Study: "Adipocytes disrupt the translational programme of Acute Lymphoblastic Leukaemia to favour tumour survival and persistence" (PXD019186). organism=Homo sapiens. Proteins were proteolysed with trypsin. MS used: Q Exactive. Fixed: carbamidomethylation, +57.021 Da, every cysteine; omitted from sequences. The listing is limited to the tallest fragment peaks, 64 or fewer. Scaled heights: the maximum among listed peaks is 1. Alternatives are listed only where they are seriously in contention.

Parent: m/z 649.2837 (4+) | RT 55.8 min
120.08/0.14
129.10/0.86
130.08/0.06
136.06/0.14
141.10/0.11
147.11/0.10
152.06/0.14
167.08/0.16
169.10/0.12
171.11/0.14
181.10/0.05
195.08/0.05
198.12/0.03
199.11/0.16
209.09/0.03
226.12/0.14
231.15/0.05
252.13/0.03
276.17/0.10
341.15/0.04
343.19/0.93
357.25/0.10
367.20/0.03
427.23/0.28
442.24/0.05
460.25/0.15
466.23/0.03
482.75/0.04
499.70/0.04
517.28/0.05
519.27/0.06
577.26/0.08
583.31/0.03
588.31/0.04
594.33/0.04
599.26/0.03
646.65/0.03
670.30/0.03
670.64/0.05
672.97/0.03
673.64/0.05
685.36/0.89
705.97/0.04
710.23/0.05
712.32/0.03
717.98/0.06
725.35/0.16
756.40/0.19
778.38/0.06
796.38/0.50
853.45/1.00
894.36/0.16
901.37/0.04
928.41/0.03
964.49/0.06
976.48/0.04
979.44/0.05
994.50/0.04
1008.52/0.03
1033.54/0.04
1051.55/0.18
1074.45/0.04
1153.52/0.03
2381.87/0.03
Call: KFPSPPHSSNGHS[Phospho]PQDTSTS[Phospho]PIK picked at isotope +1
Assignment confidence: 0.40
Alternatives: KFPSPPHS[Phospho]SNGHSPQDTSTS[Phospho]PIK picked at isotope +1 - 0.10; KFPSPPHSS[Phospho]NGHSPQDTSTS[Phospho]PIK picked at isotope +1 - 0.10; KFPSPPHSSNGHS[Phospho]PQDTS[Phospho]TSPIK picked at isotope +1 - 0.05
These differ only in where the modification sits.
Measured neutral mass: 2593.106 Da (M+1 peak)
Fragment annotation under the best match:
120.08/0.14 (imm(F))
129.10/0.86 (y1-18)
130.08/0.06 (none)
136.06/0.14 (none)
141.10/0.11 (none)
147.11/0.10 (y1)
152.06/0.14 (none)
167.08/0.16 (none)
169.10/0.12 (none)
171.11/0.14 (none)
181.10/0.05 (none)
195.08/0.05 (none)
198.12/0.03 (none)
199.11/0.16 (none)
209.09/0.03 (none)
226.12/0.14 (none)
231.15/0.05 (none)
252.13/0.03 (none)
276.17/0.10 (b2)
341.15/0.04 (none)
343.19/0.93 (none)
357.25/0.10 (y3)
367.20/0.03 (none)
427.23/0.28 (none)
442.24/0.05 (b4-18)
460.25/0.15 (b4)
466.23/0.03 (none)
482.75/0.04 (none)
499.70/0.04 (none)
517.28/0.05 (none)
519.27/0.06 (none)
577.26/0.08 (y10^2)
583.31/0.03 (none)
588.31/0.04 (none)
594.33/0.04 (none)
599.26/0.03 (none)
646.65/0.03 (none)
670.30/0.03 (none)
670.64/0.05 (none)
672.97/0.03 (none)
673.64/0.05 (none)
685.36/0.89 (none)
705.97/0.04 (none)
710.23/0.05 (none)
712.32/0.03 (y6)
717.98/0.06 (none)
725.35/0.16 (none)
756.40/0.19 (none)
778.38/0.06 (none)
796.38/0.50 (none)
853.45/1.00 (none)
894.36/0.16 (none)
901.37/0.04 (none)
928.41/0.03 (y8)
964.49/0.06 (none)
976.48/0.04 (none)
979.44/0.05 (none)
994.50/0.04 (none)
1008.52/0.03 (none)
1033.54/0.04 (none)
1051.55/0.18 (none)
1074.45/0.04 (none)
1153.52/0.03 (y10)
2381.87/0.03 (none)